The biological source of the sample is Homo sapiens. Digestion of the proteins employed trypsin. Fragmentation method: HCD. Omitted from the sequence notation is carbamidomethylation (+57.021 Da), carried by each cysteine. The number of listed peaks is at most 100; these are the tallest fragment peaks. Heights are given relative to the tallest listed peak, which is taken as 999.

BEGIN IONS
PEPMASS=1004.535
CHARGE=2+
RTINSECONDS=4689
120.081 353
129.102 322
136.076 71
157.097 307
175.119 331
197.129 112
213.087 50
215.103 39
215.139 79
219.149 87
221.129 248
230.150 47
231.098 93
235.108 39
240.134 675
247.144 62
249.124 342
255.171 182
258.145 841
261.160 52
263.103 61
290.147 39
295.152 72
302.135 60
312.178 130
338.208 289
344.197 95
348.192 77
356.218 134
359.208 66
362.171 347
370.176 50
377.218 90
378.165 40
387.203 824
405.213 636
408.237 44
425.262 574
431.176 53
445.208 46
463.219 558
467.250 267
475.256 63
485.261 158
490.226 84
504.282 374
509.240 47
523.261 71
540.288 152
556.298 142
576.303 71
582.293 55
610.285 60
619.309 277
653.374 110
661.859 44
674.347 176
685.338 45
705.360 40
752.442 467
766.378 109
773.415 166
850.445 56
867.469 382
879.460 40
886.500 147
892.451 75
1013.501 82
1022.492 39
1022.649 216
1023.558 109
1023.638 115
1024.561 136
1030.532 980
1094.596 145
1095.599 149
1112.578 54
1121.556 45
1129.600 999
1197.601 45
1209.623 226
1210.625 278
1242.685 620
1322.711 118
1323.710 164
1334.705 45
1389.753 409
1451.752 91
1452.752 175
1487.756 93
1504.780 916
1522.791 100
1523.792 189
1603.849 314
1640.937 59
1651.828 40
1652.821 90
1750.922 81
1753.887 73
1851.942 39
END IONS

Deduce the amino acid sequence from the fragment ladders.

The precursor ion at m/z 1004.535 carries charge 2+, so its neutral mass is 2007.055 Da.

y series from the C-terminal end, starting value H2O + H+ (19.018):
y1 175.119: +156.101 = R
y2 312.178: +137.059 = H
y3 425.262: +113.084 = L/I
y4 540.288: +115.026 = D
y5 653.374: +113.086 = L/I
y6 752.442: +99.068 = V
y7 867.469: +115.027 = D
y8 1030.532: +163.063 = Y
y9 1129.600: +99.068 = V
y10 1242.685: +113.085 = L/I
y11 1389.753: +147.068 = F
y12 1504.780: +115.027 = D
y13 1603.849: +99.069 = V
y14 1750.922: +147.073 = F
Step from the final y ion to the whole peptide (MH+): 257.14 = a mass that would fit E + K, or R + T

For the b series, read from the N-terminus and start from a proton (1.007):
b? 157.097: +156.090 = a mass that would fit R, or G + V
b? 258.145: +101.048 = T
b? 405.213: +147.068 = F
b? 504.282: +99.069 = V
b? 619.309: +115.027 = D
b? 766.378: +147.069 = F
b? 879.460: +113.082 = L/I

What the steps support is <gap 156.090>TFVDFLVYDVLDLHR; they leave the rest open. Any L could be I.

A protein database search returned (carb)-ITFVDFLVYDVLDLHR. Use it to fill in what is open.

- (carb)-I: calculated 156.090, observed 156.090
Peptide mass: 2007.047 Da (calculated).

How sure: near certain
Explained peaks: [(175.12, "y1"), (312.18, "y2"), (425.26, "y3"), (540.29, "y4"), (653.37, "y5"), (752.44, "y6"), (867.47, "y7"), (1030.53, "y8"), (1129.60, "y9"), (1242.69, "y10"), (1389.75, "y11"), (1504.78, "y12"), (1603.85, "y13"), (1750.92, "y14"), (157.10, "b1"), (258.15, "b2"), (405.21, "b3"), (504.28, "b4"), (619.31, "b5"), (766.38, "b6"), (879.46, "b7"), (295.15, "y2-NH3"), (408.24, "y3-NH3"), (523.26, "y4-NH3"), (850.45, "y7-NH3"), (1013.50, "y8-NH3"), (1112.58, "y9-NH3"), (556.30, "y9-H2O 2+"), (1487.76, "y12-NH3"), (240.13, "b2-H2O"), (387.20, "b3-H2O"), (129.10, "a1"), (230.15, "a2"), (377.22, "a3"), (215.10, "VD internal"), (219.15, "FV-CO internal"), (221.13, "TF-CO internal"), (235.11, "DF-CO internal"), (247.14, "FV internal"), (249.12, "TF internal"), (261.16, "FL internal"), (263.10, "DF internal"), (348.19, "TFV internal"), (362.17, "FVD internal"), (378.17, "VYD internal"), (463.22, "TFVD internal"), (475.26, "VDFL internal"), (509.24, "FVDF internal"), (120.08, "imm F"), (136.08, "imm Y")]